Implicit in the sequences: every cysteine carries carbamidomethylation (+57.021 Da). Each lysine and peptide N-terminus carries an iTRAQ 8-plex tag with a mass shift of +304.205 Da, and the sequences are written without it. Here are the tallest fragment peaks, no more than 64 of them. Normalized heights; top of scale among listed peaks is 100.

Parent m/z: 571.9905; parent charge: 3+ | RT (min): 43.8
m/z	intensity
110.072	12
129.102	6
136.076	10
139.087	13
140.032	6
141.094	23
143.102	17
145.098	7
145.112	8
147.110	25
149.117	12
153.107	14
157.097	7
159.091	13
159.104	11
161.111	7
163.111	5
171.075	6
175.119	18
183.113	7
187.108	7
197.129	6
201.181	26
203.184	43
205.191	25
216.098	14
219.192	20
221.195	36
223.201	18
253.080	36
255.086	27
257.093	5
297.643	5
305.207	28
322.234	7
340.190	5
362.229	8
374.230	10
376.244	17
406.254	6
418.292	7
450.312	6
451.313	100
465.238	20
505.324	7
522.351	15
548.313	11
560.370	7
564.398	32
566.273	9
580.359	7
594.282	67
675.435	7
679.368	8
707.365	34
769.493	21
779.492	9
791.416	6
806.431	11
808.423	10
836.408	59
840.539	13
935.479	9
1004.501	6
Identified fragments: y7+++ 374.23 | y1 451.31 | b1 465.24 | y2 564.40 | b2 594.28 | y3-NH3 675.44 | a3 679.37 | b3 707.37 | y4 779.49 | b4 836.41 | b5 935.48 | b6-H2O 1004.50
Top candidate: CEIEVSQLK
Match probability: 99%
Calculated monoisotopic mass: 1712.9592 Da | Intensity explained: 34% | Bonds covered: 7 of 8 | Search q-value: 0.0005

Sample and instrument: Sample organism: Sus scrofa domesticus. The sample: run type: fraction series; strain: Duroc x Landrace x Large White crossbred; material: longissimus dorsi skeletal muscle; multiplexed diets: control (1.31% lysine), lysine deficiency (0.83% lysine), lysine rescue, pooled reference; fraction: 10. Digestion was done with trypsin. These are HCD spectra acquired on Orbitrap Fusion.